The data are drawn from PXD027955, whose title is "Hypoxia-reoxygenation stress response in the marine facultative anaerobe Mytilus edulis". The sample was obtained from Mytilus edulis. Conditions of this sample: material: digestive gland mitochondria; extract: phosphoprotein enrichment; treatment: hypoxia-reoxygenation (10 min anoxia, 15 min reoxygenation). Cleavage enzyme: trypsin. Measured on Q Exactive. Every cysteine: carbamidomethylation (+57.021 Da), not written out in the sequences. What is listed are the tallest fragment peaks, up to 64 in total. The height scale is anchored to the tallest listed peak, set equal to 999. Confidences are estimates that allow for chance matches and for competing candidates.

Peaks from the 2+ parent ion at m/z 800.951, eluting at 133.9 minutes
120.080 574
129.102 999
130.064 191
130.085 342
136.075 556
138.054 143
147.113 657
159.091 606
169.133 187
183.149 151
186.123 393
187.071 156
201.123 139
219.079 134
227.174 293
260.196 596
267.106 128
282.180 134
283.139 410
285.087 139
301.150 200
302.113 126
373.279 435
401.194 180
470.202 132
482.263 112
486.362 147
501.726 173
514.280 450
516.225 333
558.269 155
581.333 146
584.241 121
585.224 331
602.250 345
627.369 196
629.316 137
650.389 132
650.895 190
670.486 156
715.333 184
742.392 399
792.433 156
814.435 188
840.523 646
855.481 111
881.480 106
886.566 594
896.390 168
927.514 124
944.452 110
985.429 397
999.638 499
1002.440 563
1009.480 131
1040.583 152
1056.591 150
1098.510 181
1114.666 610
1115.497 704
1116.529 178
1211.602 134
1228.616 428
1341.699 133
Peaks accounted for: 147.113 = y1, 260.196 = y2, 373.279 = y3, 486.362 = y4, 670.486 = y6, 886.566 = y8, 999.638 = y9, 1114.666 = y10, 650.389 = y12(2+), 302.113 = b2, 602.250 = b5, 715.333 = b6, 1002.440 = b9, 501.726 = b9(2+), 558.269 = b10(2+), 1228.616 = b11, 1341.699 = b12, 129.102 = y1-H2O, 130.085 = y1-NH3, 470.202 = b4-NH3, 584.241 = b5-H2O, 585.224 = b5-NH3, 985.429 = b9-NH3, 1098.510 = b10-NH3, 1211.602 = b11-NH3, 792.433 = precursor-NH3(2+), 186.123 = internal-GK, 187.071 = internal-DA, 227.174 = internal-LI, 301.150 = internal-DGK, 159.091 = immonium W, 650.895 = y12(2+) 13C
Candidate: WDGKDITDALILIK
Posterior probability: 0.99
Mods: none
Molecular formula: C74H121N17O22
Monoisotopic mass: 1599.8872 Da
Intensity explained: 58%
Organism: Mytilus edulis
Observed mass: 1599.887 Da
Stretches of unproven order: W1-D2, G3-K4, T7-D8